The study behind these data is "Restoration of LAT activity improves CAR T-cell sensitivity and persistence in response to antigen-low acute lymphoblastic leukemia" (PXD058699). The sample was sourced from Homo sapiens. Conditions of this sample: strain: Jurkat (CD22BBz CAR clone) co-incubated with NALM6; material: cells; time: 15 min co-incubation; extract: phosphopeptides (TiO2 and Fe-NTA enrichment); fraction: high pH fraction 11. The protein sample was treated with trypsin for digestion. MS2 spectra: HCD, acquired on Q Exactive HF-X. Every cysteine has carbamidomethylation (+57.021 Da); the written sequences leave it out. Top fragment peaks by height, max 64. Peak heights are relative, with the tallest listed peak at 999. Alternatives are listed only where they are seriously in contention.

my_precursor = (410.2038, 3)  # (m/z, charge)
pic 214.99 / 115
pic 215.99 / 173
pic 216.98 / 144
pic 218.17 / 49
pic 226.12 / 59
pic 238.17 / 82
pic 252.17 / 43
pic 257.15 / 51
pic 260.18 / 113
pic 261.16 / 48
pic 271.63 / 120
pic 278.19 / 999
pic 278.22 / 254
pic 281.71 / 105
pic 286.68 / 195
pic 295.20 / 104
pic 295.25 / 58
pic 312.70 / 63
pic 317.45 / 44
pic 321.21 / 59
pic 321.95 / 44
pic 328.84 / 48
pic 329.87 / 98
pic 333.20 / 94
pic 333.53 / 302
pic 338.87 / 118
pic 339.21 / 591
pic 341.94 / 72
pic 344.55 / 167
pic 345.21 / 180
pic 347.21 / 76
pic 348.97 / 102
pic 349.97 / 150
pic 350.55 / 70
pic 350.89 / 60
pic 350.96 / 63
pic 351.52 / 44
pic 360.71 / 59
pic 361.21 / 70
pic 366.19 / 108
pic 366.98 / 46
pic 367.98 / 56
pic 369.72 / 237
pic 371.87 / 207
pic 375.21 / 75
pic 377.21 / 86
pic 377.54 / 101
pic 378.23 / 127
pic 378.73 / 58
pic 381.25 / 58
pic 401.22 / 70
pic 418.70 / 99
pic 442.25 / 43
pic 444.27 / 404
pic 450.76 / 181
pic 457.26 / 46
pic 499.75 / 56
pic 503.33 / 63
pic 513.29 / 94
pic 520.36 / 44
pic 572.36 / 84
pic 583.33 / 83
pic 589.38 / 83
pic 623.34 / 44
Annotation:
b4-NH3(2+)	252.17
y2-H2O	260.18
y2-NH3	261.16
y4(2+)	271.63
y2	278.19
b2-NH3	278.22
b5-H3PO4(2+)	295.20
b2	295.25
y3-H3PO4	347.21
precursor-H3PO4(3+)	377.54
y7-H3PO4(2+)	418.70
y4-H3PO4	444.27
y8-H3PO4(2+)	499.75
b4-NH3	503.33
b4	520.36
b5-H3PO4	589.38
Suggested sequence: K[Label:2H(4)]R[Label:13C(6)]PQS[Phospho]PS[Phospho]PR[Label:13C(6)] 99%
Molecular formula: C32[13C]12H75[2H]4N17O19P2; Theoretical neutral mass: 1227.5867 Da; Precursor mass error: +2.3 ppm; Explained intensity: 34%; Bonds covered: 4 of 8; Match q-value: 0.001; From protein: Protein SCAF11 (SCAF11, Q99590); Order taken from the database: K1-R2, P3-Q4, P6-S7, P8-R9